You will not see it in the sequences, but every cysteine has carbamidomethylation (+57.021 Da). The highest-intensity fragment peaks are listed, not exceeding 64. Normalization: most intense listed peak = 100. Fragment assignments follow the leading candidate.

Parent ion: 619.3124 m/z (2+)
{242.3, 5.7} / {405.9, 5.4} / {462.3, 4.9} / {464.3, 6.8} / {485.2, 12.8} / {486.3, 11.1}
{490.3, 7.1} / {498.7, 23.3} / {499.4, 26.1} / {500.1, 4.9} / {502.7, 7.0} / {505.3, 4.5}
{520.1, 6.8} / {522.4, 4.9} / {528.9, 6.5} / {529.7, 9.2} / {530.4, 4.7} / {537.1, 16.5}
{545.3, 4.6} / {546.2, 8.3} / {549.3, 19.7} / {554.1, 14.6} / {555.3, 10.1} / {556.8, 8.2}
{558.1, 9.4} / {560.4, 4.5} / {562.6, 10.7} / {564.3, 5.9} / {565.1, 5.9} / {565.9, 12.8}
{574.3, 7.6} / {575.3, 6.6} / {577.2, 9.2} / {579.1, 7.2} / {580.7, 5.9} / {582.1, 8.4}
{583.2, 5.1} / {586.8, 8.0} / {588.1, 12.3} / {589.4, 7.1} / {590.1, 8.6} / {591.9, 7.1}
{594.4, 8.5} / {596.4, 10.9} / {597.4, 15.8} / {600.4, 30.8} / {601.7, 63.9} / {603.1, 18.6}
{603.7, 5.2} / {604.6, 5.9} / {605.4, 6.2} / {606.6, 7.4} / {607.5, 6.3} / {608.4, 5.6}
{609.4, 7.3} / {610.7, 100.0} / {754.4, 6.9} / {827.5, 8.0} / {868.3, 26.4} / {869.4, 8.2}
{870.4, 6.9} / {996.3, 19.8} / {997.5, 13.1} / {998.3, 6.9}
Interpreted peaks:
m/z 537.1: y4
m/z 868.3: y7
m/z 996.3: y8
m/z 498.7: y8++
m/z 562.6: y9++
m/z 485.2: b4
m/z 520.1: y4-NH3
m/z 869.4: y7 iso1
m/z 997.5: y8 iso1
Proposed peptides:
1. IQKDESFTNR [high, 98%]
Elemental formula: C52H84N16O19
Monoisotopic mass: 1236.6099 Da
Precursor mass error: +0.3 ppm
Share of listed intensity explained: 18%
Cleavages seen: 5 of 9
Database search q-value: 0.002
Order not shown by the fragments: E5-S6, F7-R10

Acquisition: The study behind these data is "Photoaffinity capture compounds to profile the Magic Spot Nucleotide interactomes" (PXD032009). Species in the dataset: Escherichia coli and Salmonella enterica subsp. enterica serovar Typhimurium. Protease: trypsin. Low-resolution MS/MS; allow 0.5 m/z on fragment masses.